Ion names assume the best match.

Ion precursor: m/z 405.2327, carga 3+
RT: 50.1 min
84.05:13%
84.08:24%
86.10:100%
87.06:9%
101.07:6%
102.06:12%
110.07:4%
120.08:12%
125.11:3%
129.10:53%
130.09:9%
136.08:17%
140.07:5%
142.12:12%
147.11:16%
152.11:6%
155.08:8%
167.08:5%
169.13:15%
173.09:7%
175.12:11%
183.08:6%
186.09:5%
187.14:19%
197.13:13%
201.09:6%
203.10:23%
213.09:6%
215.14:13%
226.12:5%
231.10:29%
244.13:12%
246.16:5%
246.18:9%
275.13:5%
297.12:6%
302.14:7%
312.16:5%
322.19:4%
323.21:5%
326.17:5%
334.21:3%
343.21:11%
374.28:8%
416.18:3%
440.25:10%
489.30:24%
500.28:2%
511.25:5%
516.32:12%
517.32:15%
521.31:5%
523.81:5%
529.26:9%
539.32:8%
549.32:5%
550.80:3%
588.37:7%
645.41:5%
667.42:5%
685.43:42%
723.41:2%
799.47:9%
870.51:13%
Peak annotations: 84.05 (E-H2O immonium) | 84.08 (K-NH3 immonium) | 86.10 (L/I immonium) | 87.06 (N immonium) | 102.06 (E immonium) | 129.10 (y1-H2O) | 130.09 (y1-NH3) | 147.11 (y1) | 173.09 (internal EA-CO) | 183.08 (internal EA-H2O) | 186.09 (internal AN) | 187.14 (a2) | 197.13 (b2-H2O) | 201.09 (internal EA) | 203.10 (internal TE-CO) | 213.09 (internal TE-H2O) | 215.14 (b2) | 231.10 (internal TE) | 244.13 (internal DK) | 246.18 (y2) | 302.14 (internal TEA) | 312.16 (internal PVD) | 326.17 (b3-H2O) | 334.21 (y6-H2O(2+)) | 343.21 (y6(2+)) | 374.28 (y3) | 416.18 (internal TEAN) | 440.25 (internal PVDK) | 489.30 (y4) | 500.28 (y9(2+)) | 511.25 (b5-H2O) | 529.26 (b5) | 539.32 (internal PVDKV) | 550.80 (y10(2+)) | 588.37 (y5) | 667.42 (y6-H2O) | 685.43 (y6) | 799.47 (y7) | 870.51 (y8)
Leading candidate: LTEANPVDKVK
Probability correct: 99%
Monoisotopic mass: 1212.6714 Da
Precursor mass error: +4.0 ppm
Explained intensity: 75%
Order not fixed by the main ion series: none

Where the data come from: Species listed for the study: Macaca mulatta and Rattus norvegicus. Sample details: material: dorsolateral prefrontal cortex; time: 25.3 years of age; age group: aged; extract: heat-stable fraction, total lysate (unenriched). Enzyme: trypsin. Acquired on Q Exactive.